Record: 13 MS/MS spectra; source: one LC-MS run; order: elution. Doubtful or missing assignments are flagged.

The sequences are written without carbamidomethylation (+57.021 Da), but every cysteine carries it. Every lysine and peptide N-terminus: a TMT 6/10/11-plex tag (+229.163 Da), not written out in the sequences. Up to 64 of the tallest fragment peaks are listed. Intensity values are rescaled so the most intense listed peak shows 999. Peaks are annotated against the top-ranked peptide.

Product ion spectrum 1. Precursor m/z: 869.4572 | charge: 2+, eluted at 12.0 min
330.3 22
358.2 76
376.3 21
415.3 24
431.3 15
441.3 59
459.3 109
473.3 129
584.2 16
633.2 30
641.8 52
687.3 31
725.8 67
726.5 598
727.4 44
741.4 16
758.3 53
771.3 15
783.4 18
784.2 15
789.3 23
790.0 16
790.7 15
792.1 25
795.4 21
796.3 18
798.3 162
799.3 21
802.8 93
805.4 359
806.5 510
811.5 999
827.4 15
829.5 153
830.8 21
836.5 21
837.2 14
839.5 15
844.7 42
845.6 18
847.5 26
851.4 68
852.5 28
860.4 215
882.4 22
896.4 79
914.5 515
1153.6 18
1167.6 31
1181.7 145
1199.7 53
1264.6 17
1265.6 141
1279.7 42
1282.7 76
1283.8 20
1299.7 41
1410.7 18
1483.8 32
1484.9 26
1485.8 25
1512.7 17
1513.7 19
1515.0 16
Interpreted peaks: 376.3 (y1 +K), 473.3 (y2 +P), 726.5 (y4 +PR), 1279.7 (y9), 459.3 (b2 +QT), 687.3 (b4 +PM), 758.3 (b5 +A), 1265.6 (b9), 795.4 (y5-H3PO4), 882.4 (y6-H3PO4), 1181.7 (y9-H3PO4), 1282.7 (y10-H3PO4), 641.8 (y10-H3PO4++), 441.3 (b2-H2O), 914.5 (b7-H3PO4), 1167.6 (b9-H3PO4), 1264.6 (b10-H3PO4), 330.3 (a1), 860.4 (precursor-H2O++), 727.4 (y4 iso1), 1283.8 (y10-H3PO4 iso1)
Suggested sequence: QTPMASS[+79.9663]PRPK (confidence 0.98)

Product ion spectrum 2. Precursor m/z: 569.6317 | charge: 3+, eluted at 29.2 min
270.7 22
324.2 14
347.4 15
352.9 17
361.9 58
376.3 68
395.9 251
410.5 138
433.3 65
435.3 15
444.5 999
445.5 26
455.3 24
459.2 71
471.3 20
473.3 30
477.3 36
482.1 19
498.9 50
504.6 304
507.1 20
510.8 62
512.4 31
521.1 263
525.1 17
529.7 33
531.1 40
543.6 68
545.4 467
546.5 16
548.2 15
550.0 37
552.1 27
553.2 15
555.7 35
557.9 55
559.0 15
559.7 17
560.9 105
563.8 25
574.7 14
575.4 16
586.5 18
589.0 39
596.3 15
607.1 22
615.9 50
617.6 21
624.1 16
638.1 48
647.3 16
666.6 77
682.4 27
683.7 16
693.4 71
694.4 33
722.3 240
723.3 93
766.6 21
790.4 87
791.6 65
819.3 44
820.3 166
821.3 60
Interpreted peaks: 376.3 (y1 +K), 433.3 (y2 +G), 693.4 (y4 +PY), 790.4 (y5 +P), 395.9 (y5++), 444.5 (y6++ +P), 521.1 (y8++ +PG), 820.3 (b6), 471.3 (b3-H3PO4), 722.3 (b6-H3PO4), 410.5 (b7-H3PO4++ or b6++), 694.4 (y4 iso1), 723.3 (b6-H3PO4 iso1), 821.3 (b6 iso1)
Suggested sequence: TAS[+79.9663]PPGPPPYGK (confidence 0.70); or T[+79.9663]ASPPGPPPYGK (confidence 0.25)
These differ only in where the modification sits.

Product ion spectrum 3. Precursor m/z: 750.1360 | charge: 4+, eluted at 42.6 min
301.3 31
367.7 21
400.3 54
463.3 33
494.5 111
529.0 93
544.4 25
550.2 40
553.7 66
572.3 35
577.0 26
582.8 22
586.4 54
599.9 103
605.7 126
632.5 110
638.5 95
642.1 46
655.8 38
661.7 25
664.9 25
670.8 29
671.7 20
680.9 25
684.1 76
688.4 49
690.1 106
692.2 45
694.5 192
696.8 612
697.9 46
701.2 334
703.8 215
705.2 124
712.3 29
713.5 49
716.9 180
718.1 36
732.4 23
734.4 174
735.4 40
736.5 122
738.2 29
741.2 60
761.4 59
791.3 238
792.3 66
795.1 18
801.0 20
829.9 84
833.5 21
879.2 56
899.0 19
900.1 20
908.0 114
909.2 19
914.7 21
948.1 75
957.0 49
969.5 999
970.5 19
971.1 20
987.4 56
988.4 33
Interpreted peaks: 463.3 (y2 +SK), 550.2 (y3 +S), 734.4 (y5 +PS), 791.3 (y6 +G), 494.5 (y8++ +PV), 690.1 (y11++ +HSS[+79.9663]), 301.3 (b1 +A), 879.2 (b12++), 736.5 (b16+++), 969.5 (y8-H2O), 705.2 (b10-H3PO4++), 957.0 (b14-H3PO4++), 638.5 (b14-H3PO4+++), 529.0 (b6++ or y9-H3PO4++), 703.8 (b16-H3PO4+++ or b15+++), 735.4 (y5 iso1), 792.3 (y6 iso1), 970.5 (y8-H2O iso1)
Suggested sequence: ALPTSKPEGS[+79.9663]LHSS[+79.9663]PVGPSSSK (confidence 0.40); or ALPTS[+79.9663]KPEGSLHSS[+79.9663]PVGPSSSK (confidence 0.25); or ALPT[+79.9663]SKPEGSLHSS[+79.9663]PVGPSSSK (confidence 0.15); or ALPTSKPEGS[+79.9663]LHS[+79.9663]SPVGPSSSK (confidence 0.05)
These differ only in where the modification sits.

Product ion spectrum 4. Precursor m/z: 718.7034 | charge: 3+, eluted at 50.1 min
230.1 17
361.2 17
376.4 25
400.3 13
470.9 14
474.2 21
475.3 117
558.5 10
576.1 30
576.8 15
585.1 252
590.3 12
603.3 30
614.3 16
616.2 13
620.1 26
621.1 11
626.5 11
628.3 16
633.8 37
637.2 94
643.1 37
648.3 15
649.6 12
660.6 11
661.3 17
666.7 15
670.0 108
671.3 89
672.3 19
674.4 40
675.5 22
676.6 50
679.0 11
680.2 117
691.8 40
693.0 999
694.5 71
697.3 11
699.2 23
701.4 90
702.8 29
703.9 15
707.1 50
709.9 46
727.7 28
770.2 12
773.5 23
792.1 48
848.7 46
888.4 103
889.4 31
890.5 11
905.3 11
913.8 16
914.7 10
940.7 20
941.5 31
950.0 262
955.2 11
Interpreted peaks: 633.8 (y8++), 474.2 (b2 +MI), 603.3 (b3 +E), 674.4 (b4 +A), 773.5 (b5 +V), 888.4 (b6 +D), 693.0 (b10++), 670.0 (b13+++ +PKS[+79.9663]), 671.3 (y4-H3PO4), 940.7 (y6-H3PO4), 585.1 (y8-H3PO4++), 727.7 (y11-H3PO4++), 792.1 (y12-H3PO4++), 848.7 (y13-H3PO4++), 637.2 (b13-H3PO4+++), 675.5 (b4 iso1), 889.4 (b6 iso1)
Suggested sequence: MIEAVDNNLRPKS[+79.9663]E (confidence 0.99)

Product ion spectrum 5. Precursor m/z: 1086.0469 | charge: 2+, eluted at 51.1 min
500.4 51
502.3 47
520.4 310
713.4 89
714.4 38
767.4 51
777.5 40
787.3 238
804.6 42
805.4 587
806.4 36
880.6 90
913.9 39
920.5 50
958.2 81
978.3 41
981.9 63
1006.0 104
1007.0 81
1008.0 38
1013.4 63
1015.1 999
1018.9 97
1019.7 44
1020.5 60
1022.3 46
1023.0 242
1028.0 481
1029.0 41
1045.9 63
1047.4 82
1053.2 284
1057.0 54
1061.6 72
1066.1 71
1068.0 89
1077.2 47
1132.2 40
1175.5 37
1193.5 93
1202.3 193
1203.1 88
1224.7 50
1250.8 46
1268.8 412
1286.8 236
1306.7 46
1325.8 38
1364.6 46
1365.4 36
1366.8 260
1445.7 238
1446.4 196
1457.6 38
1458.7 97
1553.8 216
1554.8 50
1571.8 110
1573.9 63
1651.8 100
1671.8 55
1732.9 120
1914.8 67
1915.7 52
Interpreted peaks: 520.4 (y3 +SGK), 805.4 (y6 +GLD), 920.5 (y7 +D), 1193.5 (y9 +SW), 1306.7 (y10 +I), 1671.8 (y13 +PTS[+79.9663]), 500.4 (b2 +NR), 1366.8 (b9), 1651.8 (b12 +GLD), 502.3 (y3-H2O), 1175.5 (y9-H2O), 1573.9 (y13-H3PO4), 767.4 (b5-H3PO4), 880.6 (b6-H3PO4), 1047.4 (b7-H2O), 1268.8 (b9-H3PO4), 1325.8 (b10-H3PO4), 1553.8 (b12-H3PO4), 777.5 (b12-H3PO4++), 787.3 (y6-H2O or y13-H3PO4++), 1077.2 (precursor-H2O++), 806.4 (y6 iso1), 1554.8 (b12-H3PO4 iso1)
Suggested sequence: NRPTS[+79.9663]ISWDGLDSGK (confidence 0.70); or NRPT[+79.9663]SISWDGLDSGK (confidence 0.25)
These differ only in where the modification sits.

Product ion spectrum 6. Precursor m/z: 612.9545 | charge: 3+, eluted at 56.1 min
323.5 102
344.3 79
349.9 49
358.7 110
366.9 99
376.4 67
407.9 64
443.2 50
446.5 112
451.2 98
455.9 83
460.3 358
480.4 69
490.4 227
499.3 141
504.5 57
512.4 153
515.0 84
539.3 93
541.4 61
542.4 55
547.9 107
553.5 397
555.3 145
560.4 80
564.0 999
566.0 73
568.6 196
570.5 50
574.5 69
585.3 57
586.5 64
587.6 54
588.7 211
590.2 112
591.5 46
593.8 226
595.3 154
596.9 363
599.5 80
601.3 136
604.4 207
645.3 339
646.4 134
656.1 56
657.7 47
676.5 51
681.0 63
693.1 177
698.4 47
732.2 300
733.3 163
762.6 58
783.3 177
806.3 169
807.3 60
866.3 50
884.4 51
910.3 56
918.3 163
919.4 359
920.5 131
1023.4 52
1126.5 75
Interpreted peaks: 645.3 (y6), 732.2 (y7 +S), 366.9 (y7++), 918.3 (y8 +W), 806.3 (b6), 919.4 (b7 +L), 460.3 (b7++), 553.5 (b8++ +W), 596.9 (b9++ +S), 681.0 (b11++ +PA), 504.5 (b8-H3PO4++), 547.9 (b9-H3PO4++), 646.4 (y6 iso1), 733.3 (y7 iso1), 807.3 (b6 iso1), 920.5 (b7 iso1)
Suggested sequence: AS[+79.9663]PPSGLWSPAYASH (confidence 0.65); or ASPPS[+79.9663]GLWSPAYASH (confidence 0.25)
These differ only in where the modification sits.

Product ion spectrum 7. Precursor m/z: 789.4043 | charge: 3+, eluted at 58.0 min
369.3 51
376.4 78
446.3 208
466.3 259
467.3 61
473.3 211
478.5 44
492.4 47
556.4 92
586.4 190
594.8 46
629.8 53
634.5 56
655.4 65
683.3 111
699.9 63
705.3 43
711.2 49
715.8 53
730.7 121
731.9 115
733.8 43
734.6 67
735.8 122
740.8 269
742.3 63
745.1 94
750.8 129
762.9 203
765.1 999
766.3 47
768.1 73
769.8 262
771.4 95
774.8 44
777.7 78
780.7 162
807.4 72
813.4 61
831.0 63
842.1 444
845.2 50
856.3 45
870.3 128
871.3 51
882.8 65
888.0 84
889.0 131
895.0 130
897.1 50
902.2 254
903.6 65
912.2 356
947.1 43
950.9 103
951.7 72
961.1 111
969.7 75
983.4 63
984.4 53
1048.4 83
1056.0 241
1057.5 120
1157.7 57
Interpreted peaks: 369.3 (y3 +PPR), 466.3 (y4 +P), 813.4 (y7 +PIH), 556.4 (y10++ +QLG), 1048.4 (b18++), 634.5 (y12-H3PO4++), 734.6 (y14-H3PO4++), 1157.7 (b10-H3PO4), 699.9 (b12-H3PO4++), 902.2 (b16-H3PO4++), 473.3 (a3), 683.3 (y12++ or b11-H2O++), 870.3 (y8 or b7-H2O), 950.9 (b16++ or b17-H3PO4++), 467.3 (y4 iso1)
Suggested sequence: LASQGDSISS[+79.9663]QLGPIHPPPR (confidence 0.50); or LASQGDSIS[+79.9663]SQLGPIHPPPR (confidence 0.40)
These differ only in where the modification sits.

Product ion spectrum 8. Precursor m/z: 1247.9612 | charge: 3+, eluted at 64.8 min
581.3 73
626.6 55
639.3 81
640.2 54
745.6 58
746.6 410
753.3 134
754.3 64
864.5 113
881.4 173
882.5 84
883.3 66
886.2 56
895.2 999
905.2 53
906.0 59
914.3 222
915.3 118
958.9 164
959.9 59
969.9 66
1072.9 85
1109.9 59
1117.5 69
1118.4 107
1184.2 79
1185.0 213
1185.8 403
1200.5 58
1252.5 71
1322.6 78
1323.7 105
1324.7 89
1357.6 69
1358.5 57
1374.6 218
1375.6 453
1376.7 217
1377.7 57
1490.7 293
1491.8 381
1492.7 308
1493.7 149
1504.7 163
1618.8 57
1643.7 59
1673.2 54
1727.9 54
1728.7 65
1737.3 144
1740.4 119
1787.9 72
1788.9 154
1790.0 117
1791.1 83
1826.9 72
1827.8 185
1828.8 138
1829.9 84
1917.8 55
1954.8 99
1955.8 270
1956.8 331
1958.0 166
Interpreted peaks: 753.3 (y6), 881.4 (y7 +Q), 1322.6 (y12), 1490.7 (y14 +PA), 1787.9 (y17 +PSL), 958.9 (y18++ +Q), 1185.0 (y22++), 1374.6 (b10), 1727.9 (b13 +PQQ), 1826.9 (b14 +V), 1954.8 (b15 +Q), 1375.6 (y13-H2O), 1643.7 (y31-H3PO4++), 1357.6 (b10-NH3), 1728.7 (b14-H3PO4), 1117.5 (b18-H2O++), 639.3 (b4-H3PO4 or y5-NH3), 864.5 (y7-NH3 or b13++), 914.3 (b6-NH3 or b14++), 754.3 (y6 iso1), 882.5 (y7 iso1), 1358.5 (b10-NH3 iso1), 1376.7 (y13-H2O iso1)
Suggested sequence: QTPT[+79.9663]PPTTQLPQQVQPSLPAAPSADQPQQQPR (confidence 0.30); or QT[+79.9663]PTPPTTQLPQQVQPSLPAAPSADQPQQQPR (confidence 0.25); or QTPTPPTT[+79.9663]QLPQQVQPSLPAAPSADQPQQQPR (confidence 0.15); or QTPTPPT[+79.9663]TQLPQQVQPSLPAAPSADQPQQQPR (confidence 0.15)
These differ only in where the modification sits.

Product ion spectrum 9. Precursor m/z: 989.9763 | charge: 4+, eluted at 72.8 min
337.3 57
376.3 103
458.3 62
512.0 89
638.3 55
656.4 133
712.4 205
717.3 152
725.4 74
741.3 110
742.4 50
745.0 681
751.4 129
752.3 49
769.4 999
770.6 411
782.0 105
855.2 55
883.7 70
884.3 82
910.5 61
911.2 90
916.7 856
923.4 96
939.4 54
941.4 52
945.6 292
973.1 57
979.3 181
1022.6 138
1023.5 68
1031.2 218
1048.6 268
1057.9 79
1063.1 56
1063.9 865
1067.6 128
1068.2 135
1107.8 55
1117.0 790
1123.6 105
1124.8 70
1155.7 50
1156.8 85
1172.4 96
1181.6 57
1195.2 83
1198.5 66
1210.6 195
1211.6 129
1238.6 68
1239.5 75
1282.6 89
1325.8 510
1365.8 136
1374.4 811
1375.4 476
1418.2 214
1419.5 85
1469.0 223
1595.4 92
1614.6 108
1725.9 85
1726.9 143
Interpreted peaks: 376.3 (y1 +K), 717.3 (y4 +PED), 884.3 (y5 +S[+79.9663]), 1068.2 (y16++), 745.0 (y17+++ +P), 1238.6 (y19++ +DE), 855.2 (y20+++ +S), 1325.8 (y21++ +S), 1374.4 (y22++ +P), 916.7 (y22+++), 945.6 (y23+++ +S), 979.3 (y24+++ +T), 1031.2 (y26+++ +GV), 1063.9 (y27+++ +P), 458.3 (b2 +DL), 656.4 (b4 +PT), 769.4 (b5 +I), 923.4 (b7 +PG), 1022.6 (b8 +V), 512.0 (b8++), 1123.6 (b9 +T), 1210.6 (b10 +S), 1725.9 (b15), 1067.6 (y17-H3PO4++), 1419.5 (y24-H3PO4++), 1469.0 (y25-H3PO4++), 638.3 (b4-H2O), 751.4 (b5-H2O), 752.3 (b5-H2O iso1), 770.6 (b5 iso1), 1023.5 (b8 iso1), 1124.8 (b9 iso1), 1211.6 (b10 iso1)
Suggested sequence: DLPTIPGVTSPSSDEPPMEASQSHLRNS[+79.9663]PEDK (confidence 0.80); or DLPTIPGVTSPSSDEPPMEAS[+79.9663]QSHLRNSPEDK (confidence 0.10)
These differ only in where the modification sits.

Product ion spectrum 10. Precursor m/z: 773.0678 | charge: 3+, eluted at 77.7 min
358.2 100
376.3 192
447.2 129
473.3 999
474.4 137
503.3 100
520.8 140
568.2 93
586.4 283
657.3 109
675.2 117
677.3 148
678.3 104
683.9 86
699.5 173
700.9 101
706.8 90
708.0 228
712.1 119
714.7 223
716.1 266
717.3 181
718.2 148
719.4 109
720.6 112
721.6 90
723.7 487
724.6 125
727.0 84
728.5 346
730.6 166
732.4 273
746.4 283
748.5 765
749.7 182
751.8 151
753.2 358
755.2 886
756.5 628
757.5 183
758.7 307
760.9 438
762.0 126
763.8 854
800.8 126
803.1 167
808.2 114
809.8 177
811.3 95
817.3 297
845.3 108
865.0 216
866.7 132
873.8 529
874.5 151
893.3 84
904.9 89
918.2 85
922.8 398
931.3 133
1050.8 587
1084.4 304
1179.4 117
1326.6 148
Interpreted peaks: 376.3 (y1 +K), 473.3 (y2 +P), 586.4 (y3 +L), 756.5 (y5 +GL), 520.8 (y7++ +FH), 358.2 (b2 +GA), 809.8 (b13++), 866.7 (b14++ +L), 1326.6 (b11-H3PO4), 732.4 (b12-H3PO4++), 760.9 (b13-H3PO4++), 817.3 (b14-H3PO4++), 873.8 (b15-H3PO4++), 699.5 (y4 or y10++), 922.8 (b15++ or b16-H3PO4++), 474.4 (y2 iso1), 757.5 (y5 iso1)
Suggested sequence: GAPPS[+79.9663]SNIEDFHGLLPK (confidence 0.65); or GAPPSS[+79.9663]NIEDFHGLLPK (confidence 0.30)
These differ only in where the modification sits.

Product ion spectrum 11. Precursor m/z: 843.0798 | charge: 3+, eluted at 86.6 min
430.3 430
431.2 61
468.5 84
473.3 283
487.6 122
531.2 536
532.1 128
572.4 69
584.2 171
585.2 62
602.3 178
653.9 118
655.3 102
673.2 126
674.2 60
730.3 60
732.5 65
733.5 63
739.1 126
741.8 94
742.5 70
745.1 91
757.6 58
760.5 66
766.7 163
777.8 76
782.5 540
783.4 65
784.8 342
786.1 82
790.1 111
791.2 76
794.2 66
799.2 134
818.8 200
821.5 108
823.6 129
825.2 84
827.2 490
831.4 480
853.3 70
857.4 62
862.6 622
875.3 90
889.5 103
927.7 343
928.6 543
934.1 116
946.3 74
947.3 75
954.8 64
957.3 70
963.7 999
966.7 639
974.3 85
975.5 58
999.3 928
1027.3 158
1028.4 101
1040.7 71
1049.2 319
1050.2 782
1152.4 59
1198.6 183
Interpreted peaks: 430.3 (y4), 531.2 (y5 +T), 673.2 (y7 +AA), 875.3 (y9 +AM), 946.3 (y10 +A), 1152.4 (b8), 741.8 (b12++), 827.2 (b14++ +VA), 862.6 (b15++ +A), 927.7 (b16++ +M), 963.7 (b17++ +A), 999.3 (b18++ +A), 584.2 (y6-H2O), 655.3 (y7-H2O), 857.4 (y9-H2O), 742.5 (b13-H3PO4++), 782.5 (b13-H2O++), 853.3 (b15-H2O++), 1040.7 (b19-H2O++), 602.3 (y6 or y13++), 1049.2 (b20-H3PO4++ or b19++), 431.2 (y4 iso1), 532.1 (y5 iso1), 674.2 (y7 iso1)
Suggested sequence: TDTS[+79.9663]PVLETAGTVAAMAATPSAR (confidence 0.70); or TDT[+79.9663]SPVLETAGTVAAMAATPSAR (confidence 0.10); or T[+79.9663]DTSPVLETAGTVAAMAATPSAR (confidence 0.05)
These differ only in where the modification sits.

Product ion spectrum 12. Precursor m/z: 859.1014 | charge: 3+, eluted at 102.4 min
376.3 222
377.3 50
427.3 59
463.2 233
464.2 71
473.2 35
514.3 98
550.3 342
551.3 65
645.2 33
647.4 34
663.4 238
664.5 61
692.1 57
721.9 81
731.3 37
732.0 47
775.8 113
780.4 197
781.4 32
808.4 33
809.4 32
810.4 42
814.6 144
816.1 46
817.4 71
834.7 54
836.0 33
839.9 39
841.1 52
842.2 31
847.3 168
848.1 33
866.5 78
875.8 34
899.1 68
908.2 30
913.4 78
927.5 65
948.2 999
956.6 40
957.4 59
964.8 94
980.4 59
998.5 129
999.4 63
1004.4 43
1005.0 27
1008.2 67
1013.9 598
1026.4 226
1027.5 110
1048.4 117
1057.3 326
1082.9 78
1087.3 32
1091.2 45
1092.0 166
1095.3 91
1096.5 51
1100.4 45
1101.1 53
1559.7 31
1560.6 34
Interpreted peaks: 376.3 (y1 +K), 463.2 (y2 +S), 550.3 (y3 +S), 663.4 (y4 +L), 927.5 (y6 +TY), 998.5 (y7 +A), 473.2 (b2 +EN), 913.4 (b6), 1026.4 (b7 +L), 514.3 (b7++), 1013.9 (b16++), 1057.3 (b17++ +S), 808.4 (y5-H2O), 647.4 (b10-H3PO4++), 1559.7 (b12-H2O), 1560.6 (b12-NH3), 780.4 (b12-H2O++), 866.5 (b14-H2O++), 908.2 (b15-H3PO4++), 948.2 (b15-H2O++), 964.8 (b16-H3PO4++), 1004.4 (b16-H2O++), 775.8 (b13-H3PO4++ or y12++), 1048.4 (b17-H2O++ or b17-NH3++), 1092.0 (b18-H2O++ or b18-NH3++), 377.3 (y1 iso1), 464.2 (y2 iso1), 551.3 (y3 iso1), 664.5 (y4 iso1), 999.4 (y7 iso1), 1027.5 (b7 iso1)
Suggested sequence: ENPEDVLS[+79.9663]PTSVATYLSSK (confidence 0.55); or ENPEDVLSPT[+79.9663]SVATYLSSK (confidence 0.30); or ENPEDVLSPTS[+79.9663]VATYLSSK (confidence 0.15)
These differ only in where the modification sits.

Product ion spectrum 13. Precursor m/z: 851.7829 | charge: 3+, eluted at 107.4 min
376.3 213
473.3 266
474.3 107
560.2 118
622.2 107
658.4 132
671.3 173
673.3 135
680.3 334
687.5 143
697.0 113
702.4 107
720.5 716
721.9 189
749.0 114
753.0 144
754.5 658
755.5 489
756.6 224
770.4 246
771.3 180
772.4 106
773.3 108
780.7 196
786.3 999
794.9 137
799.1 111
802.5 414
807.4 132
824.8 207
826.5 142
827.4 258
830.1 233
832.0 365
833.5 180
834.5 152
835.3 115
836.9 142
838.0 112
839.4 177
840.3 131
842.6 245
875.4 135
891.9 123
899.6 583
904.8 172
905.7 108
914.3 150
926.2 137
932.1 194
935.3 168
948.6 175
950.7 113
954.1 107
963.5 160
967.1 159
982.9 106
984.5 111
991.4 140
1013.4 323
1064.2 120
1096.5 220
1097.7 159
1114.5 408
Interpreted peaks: 376.3 (y1 +K), 473.3 (y2 +P), 560.2 (y3 +S), 673.3 (y4 +L), 786.3 (y5 +L), 720.5 (y10++), 914.3 (b6), 1013.4 (b7 +V), 1114.5 (b8 +T), 1096.5 (b8-H2O), 891.9 (b14-H3PO4++), 948.6 (b15-H3PO4++)
Suggested sequence: FPPEITVTPPT[+79.9663]PT[+79.9663]LLSPK (confidence 0.80); or FPPEITVT[+79.9663]PPT[+79.9663]PTLLSPK (confidence 0.15)
These differ only in where the modification sits.

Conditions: The origin of the sample is Homo sapiens. Experimental condition: strain: HEK293T; material: cells; extract: phosphopeptide enrichment (Fe-NTA); fraction: 6. Digestion enzyme: trypsin. These are CID spectra acquired on Orbitrap Fusion Lumos. Low-resolution MS/MS; allow 0.5 m/z on fragment masses.